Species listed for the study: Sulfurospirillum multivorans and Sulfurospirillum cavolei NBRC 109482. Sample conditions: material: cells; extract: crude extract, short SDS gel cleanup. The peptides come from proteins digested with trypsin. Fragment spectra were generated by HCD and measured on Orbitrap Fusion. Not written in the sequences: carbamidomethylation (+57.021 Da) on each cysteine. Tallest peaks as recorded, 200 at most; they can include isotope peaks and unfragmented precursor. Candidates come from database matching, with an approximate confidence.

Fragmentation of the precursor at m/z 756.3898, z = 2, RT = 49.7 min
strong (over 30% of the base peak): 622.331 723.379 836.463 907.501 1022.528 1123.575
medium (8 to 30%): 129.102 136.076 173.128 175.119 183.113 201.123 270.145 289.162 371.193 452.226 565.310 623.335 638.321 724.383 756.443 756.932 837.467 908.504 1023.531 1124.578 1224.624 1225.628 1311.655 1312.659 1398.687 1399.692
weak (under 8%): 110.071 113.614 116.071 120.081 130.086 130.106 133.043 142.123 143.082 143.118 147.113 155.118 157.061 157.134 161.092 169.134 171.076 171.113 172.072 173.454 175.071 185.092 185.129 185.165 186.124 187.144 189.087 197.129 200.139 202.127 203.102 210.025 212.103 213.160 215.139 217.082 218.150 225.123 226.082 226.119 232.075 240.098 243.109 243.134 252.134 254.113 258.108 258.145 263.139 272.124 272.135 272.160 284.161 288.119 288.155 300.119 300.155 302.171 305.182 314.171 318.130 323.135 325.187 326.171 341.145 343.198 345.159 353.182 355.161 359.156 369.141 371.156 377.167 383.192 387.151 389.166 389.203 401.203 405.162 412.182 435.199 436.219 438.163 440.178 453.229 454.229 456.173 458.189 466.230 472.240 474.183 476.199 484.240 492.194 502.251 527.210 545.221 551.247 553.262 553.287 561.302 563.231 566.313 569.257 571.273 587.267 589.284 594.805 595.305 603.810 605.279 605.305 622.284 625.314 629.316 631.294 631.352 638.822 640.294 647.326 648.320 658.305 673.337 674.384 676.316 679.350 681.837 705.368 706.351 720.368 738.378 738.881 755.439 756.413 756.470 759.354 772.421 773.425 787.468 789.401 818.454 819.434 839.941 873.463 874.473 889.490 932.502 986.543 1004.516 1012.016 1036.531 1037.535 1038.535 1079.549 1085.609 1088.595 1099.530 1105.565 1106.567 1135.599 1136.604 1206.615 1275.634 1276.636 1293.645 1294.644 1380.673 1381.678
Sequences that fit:
* ISSTTDALTGLYNR [secure]
Bond coverage: 13 of 13
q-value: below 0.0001
Precursor neutral mass: 1510.765 Da
Matched peaks:
| m/z | ion |
|---|---|
| 136.076 | Imm-Y |
| 143.118 | internal-GL-CO |
| 157.061 | internal-SS-H2O |
| 157.134 | internal-AL-CO |
| 161.092 | internal-ST-CO |
| 171.076 | internal-ST-H2O |
| 171.113 | internal-GL |
| 173.128 | a2 |
| 175.071 | internal-SS |
| 175.119 | y1 |
| 183.113 | b2-H2O |
| 185.092 | internal-TT-H2O |
| 185.129 | internal-AL |
| 187.144 | internal-LT-CO |
| 189.087 | internal-ST |
| 197.129 | internal-LT-H2O |
| 201.123 | b2 |
| 202.127 | b2 13C |
| 203.102 | internal-TT |
| 215.139 | internal-LT |
| 217.082 | internal-TD |
| 270.145 | b3-H2O |
| 272.135 | y2-NH3 |
| 272.160 | internal-LTG |
| 288.119 | internal-TDA |
| 288.155 | b3 |
| 289.162 | y2 |
| 300.119 | internal-TTD-H2O |
| 300.155 | internal-DAL |
| 318.130 | internal-TTD |
| 343.198 | internal-ALTG |
| 371.193 | b4-H2O |
| 377.167 | internal-SSTT |
| 389.166 | internal-TTDA |
| 389.203 | b4 |
| 401.203 | internal-TDAL |
| 405.162 | internal-STTD |
| 435.199 | y3-NH3 |
| 452.226 | y3 |
| 453.229 | y3 13C |
| 472.240 | b5-H2O |
| 553.287 | y10-H2O²⁺ |
| 565.310 | y4 |
| 566.313 | y4 13C |
| 587.267 | b6-H2O |
| 603.810 | y11-H2O²⁺ |
| 605.279 | b6 |
| 605.305 | y5-NH3 |
| 622.331 | y5 |
| 623.335 | y5 13C |
| 647.326 | y12-H2O²⁺ |
| 648.320 | a7 |
| 658.305 | b7-H2O |
| 676.316 | b7 |
| 705.368 | y6-H2O |
| 706.351 | y6-NH3 |
| 723.379 | y6 |
| 724.383 | y6 13C |
| 789.401 | b8 |
| 818.454 | y7-H2O |
| 819.434 | y7-NH3 |
| 836.463 | y7 |
| 837.467 | y7 13C |
| 889.490 | y8-H2O |
| 907.501 | y8 |
| 908.504 | y8 13C |
| 1004.516 | y9-H2O |
| 1022.528 | y9 |
| 1023.531 | y9 13C |
| 1105.565 | y10-H2O |
| 1106.567 | y10-H2O 13C |
| 1123.575 | y10 |
| 1124.578 | y10 13C |
| 1206.615 | y11-H2O |
| 1224.624 | y11 |
| 1225.628 | y11 13C |
| 1293.645 | y12-H2O |
| 1294.644 | y12-H2O 13C |
| 1311.655 | y12 |
| 1312.659 | y12 13C |
| 1380.673 | y13-H2O |
| 1381.678 | y13-H2O 13C |
| 1398.687 | y13 |
| 1399.692 | y13 13C |